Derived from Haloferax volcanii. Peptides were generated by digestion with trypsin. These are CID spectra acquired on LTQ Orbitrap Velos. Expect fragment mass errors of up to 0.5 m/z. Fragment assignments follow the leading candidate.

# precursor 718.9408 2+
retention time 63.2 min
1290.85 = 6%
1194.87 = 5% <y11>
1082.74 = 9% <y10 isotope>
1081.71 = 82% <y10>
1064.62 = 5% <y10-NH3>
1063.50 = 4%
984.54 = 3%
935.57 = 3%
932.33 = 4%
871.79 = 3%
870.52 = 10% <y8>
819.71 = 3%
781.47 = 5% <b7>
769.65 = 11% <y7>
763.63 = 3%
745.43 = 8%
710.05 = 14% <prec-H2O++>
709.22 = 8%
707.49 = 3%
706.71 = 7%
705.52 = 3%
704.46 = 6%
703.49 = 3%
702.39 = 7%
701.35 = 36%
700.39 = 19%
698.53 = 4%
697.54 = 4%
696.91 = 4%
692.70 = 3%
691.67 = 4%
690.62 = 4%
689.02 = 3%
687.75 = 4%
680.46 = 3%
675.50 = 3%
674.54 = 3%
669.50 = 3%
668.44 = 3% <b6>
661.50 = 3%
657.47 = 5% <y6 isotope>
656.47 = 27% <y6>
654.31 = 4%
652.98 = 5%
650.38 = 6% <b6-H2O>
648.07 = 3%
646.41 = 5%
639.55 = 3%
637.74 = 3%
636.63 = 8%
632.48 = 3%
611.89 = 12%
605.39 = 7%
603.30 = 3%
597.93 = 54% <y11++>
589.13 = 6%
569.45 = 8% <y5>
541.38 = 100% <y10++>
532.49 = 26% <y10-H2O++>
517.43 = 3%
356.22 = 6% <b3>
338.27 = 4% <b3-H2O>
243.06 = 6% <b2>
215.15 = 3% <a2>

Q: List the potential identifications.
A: EILPNTLSPILVK, almost certain, 99%